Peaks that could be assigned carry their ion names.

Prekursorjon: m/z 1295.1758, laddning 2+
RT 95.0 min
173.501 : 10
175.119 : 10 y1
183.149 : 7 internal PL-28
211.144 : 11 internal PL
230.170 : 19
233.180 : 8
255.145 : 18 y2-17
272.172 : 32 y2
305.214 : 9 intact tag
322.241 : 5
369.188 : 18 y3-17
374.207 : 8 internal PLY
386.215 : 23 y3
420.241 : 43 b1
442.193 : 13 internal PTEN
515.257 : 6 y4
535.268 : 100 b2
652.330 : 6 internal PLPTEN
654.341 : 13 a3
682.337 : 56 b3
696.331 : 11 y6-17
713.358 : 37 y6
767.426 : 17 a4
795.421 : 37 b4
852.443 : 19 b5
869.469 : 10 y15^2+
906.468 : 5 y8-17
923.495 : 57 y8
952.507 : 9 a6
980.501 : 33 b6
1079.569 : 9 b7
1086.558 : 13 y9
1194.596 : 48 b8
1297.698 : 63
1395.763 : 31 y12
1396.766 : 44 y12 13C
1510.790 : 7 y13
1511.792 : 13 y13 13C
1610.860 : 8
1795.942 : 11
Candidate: (tmtpro)-DDFLGQVDVPLYPLPTENPR (prob. 0.99)
Modifications: a TMTpro tag on the N-terminus
Chemical formula: C112[13C]7H182N26[15N]2O36
Precursor error: -3.0 ppm
Neutral mass: 2588.337 Da
Order not shown by the fragments: V9-L11, P13-L14, P15-T16

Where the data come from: The sample comes from Rattus norvegicus. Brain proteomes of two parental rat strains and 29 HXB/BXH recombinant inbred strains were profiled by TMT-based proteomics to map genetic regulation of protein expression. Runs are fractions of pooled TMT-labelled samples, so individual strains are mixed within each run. Sample details: material: whole brain. Digestion enzyme: trypsin. Precursors were fragmented using HCD; instrument: Orbitrap Fusion.